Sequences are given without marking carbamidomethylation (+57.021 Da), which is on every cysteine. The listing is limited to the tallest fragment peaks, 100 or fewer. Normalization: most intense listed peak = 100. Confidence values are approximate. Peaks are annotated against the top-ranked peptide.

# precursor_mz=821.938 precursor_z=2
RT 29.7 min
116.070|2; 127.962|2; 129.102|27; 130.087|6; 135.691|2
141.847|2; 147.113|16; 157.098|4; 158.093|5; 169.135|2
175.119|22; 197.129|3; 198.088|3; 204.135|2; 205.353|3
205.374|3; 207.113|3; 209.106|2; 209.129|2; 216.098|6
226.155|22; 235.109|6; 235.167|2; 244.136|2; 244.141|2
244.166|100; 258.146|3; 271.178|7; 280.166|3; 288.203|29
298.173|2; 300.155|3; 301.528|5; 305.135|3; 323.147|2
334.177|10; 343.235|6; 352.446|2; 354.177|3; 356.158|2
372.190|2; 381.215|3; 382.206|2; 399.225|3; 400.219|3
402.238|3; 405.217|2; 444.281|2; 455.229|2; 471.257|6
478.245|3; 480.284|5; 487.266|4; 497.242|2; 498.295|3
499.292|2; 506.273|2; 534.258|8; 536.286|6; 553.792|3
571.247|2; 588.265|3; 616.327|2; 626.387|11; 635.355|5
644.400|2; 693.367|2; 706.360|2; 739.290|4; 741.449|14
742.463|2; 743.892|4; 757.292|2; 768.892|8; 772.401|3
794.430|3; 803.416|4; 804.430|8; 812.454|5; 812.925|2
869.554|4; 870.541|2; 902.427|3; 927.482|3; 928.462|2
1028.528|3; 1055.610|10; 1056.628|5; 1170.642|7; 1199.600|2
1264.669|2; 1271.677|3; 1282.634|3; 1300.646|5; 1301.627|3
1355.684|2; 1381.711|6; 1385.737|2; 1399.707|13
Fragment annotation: {"147.113": "y1 +K", "244.166": "y2 +P", "343.235": "y3 +V", "444.281": "y4 +T", "644.400": "y6 +SL", "741.449": "y7 +P", "869.554": "y8 +K", "1055.610": "y10 +GE", "1170.642": "y11 +D", "1271.677": "y12 +T", "1385.737": "y13 +N", "693.367": "y13++", "743.892": "y14++ +T", "772.401": "y15++ +G", "157.098": "b2 +VG", "258.146": "b3 +T", "372.190": "b4 +N", "588.265": "b6 +TD", "902.427": "b9 +GEK", "1199.600": "b12 +PSL", "1300.646": "b13 +T", "1399.707": "b14 +V", "130.087": "y1-NH3", "226.155": "y2-H2O", "626.387": "y6-H2O", "354.177": "b4-H2O", "455.229": "b5-H2O", "571.247": "b6-NH3", "757.292": "b8-NH3", "1282.634": "b13-H2O", "1381.711": "b14-H2O", "129.102": "a2", "812.925": "precursor-H2O++", "169.135": "int(VP-CO)", "197.129": "int(VP)", "198.088": "int(TN-H2O)", "216.098": "int(TN)", "399.225": "int(PSLT)", "498.295": "int(PSLTV)"}
Ranking: {"VGTNTDGEKPSLTVPK": "very high, 99%"}
Molecular formula: C70H119N19O26
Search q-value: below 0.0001
Order not shown by the fragments: G7-E8, S11-L12

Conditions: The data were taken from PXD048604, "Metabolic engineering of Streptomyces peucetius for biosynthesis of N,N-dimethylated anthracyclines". In terms of species, the sample is from Streptomyces peucetius subsp. caesius. The protein sample was treated with trypsin for digestion. The fragmentation method was HCD, and the measurements were made on Q Exactive HF.